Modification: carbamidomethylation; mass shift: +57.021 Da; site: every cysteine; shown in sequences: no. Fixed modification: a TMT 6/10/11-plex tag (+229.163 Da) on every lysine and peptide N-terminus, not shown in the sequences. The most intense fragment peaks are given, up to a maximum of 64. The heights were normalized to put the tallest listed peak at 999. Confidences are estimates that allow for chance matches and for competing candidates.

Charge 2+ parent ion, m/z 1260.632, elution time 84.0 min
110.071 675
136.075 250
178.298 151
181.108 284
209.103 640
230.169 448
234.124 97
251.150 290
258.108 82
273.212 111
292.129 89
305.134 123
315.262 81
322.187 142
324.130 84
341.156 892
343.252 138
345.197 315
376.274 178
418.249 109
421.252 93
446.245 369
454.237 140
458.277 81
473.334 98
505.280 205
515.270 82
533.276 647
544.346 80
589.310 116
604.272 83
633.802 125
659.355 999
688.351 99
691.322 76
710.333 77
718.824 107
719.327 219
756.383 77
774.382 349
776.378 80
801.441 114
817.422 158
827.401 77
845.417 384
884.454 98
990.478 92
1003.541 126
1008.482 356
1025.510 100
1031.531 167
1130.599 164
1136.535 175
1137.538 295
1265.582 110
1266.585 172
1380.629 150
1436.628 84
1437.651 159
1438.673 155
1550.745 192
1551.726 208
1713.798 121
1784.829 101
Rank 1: DTSPGSAYQEGGGLYALGLIHAN
Estimated confidence: 99%
Other possibilities: none found
Modifications: only the fixed ones
Chemical formula: C108[13C]4H171N28[15N]O37
Theoretical neutral mass: 2519.2495 Da
Explained intensity: 58%
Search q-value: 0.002
Measured neutral mass: 2519.249 Da
Termini: one end was not made by the enzyme
Order not shown by the fragments: P4-S6, G11-L19, H21-N23
Fragment assignments: y3+ at 341.156 | y4+ at 454.237 | b1+ at 345.197 | b2+ at 446.245 | b3+ at 533.276 | b6+ at 774.382 | b7+ at 845.417 | b8+ at 1008.482 | b9+ at 1136.535 | b10+ at 1265.582 | y3-NH3+ at 324.130 | b3-H2O+ at 515.270 | b7-H2O+ at 827.401 | b8-H2O+ at 990.478 | a2+ at 418.249 | a3+ at 505.280 | a7+ at 817.422 | int. HA-CO at 181.108 | int. HA at 209.103 | int. IH at 251.150 | int. QE at 258.108 | int. YQ at 292.129 | int. IHA at 322.187 | int. GLIH at 421.252 | int. PGSAYQ at 604.272 | imm. H at 110.071 | imm. Y at 136.075 | whole tag at 230.169

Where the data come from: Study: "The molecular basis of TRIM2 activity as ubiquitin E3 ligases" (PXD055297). The study covers Homo sapiens and Mus musculus. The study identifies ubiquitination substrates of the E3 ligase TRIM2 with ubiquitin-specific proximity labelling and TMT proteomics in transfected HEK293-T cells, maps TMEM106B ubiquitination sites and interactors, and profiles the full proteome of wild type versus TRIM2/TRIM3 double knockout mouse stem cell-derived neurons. Lysis, reduction/alkylation, SP3 trypsin digestion, TMT isobaric labelling, pooling, offline high pH reversed-phase fractionation; nanoLC C18 with DDA on Orbitrap Fusion Lumos, positive mode. Sample conditions: method: TMT isobaric labelling, high pH reversed-phase fractionation, nanoLC-MS/MS DDA; fraction: fraction 11. Proteins were proteolysed with trypsin. Fragmentation method: HCD.